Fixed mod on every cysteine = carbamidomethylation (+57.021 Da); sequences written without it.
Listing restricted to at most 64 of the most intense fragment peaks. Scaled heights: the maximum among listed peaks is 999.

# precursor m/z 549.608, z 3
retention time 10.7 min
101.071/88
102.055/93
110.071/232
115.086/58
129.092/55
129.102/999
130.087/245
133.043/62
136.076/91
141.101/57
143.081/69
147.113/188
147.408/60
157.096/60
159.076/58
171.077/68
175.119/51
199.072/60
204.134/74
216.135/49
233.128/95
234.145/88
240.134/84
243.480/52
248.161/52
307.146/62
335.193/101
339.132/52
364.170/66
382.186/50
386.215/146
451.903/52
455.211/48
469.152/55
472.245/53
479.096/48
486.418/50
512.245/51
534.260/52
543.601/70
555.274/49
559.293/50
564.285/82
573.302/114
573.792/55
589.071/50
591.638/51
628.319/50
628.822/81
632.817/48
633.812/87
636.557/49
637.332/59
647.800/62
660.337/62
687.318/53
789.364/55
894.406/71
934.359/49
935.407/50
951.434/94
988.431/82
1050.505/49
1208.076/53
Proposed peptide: QGSTQSRLETSHTSK
Confidence: 99%
Next best: none in contention
Matched intensity: 51%; Neutral mass: 1645.802 Da
Ions assigned:
147.113,y1 +K
234.145,y2 +S
335.193,y3 +T
472.245,y4 +H
559.293,y5 +S
660.337,y6 +T
789.364,y7 +E
573.302,y10 2+ +SRL
637.332,y11 2+ +Q
129.102,y1-H2O
130.087,y1-NH3
216.135,y2-H2O
564.285,y10-H2O 2+
628.319,y11-H2O 2+
628.822,y11-NH3 2+
647.800,b12-H2O 2+
101.071,a1
543.601,prec-H2O 3+
102.055,Imm-E
110.071,Imm-H

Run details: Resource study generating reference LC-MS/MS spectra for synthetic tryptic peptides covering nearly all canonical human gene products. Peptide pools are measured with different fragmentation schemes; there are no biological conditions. The spectra were recorded with HCD fragmentation. No biological sample was used; the peptides were synthesised.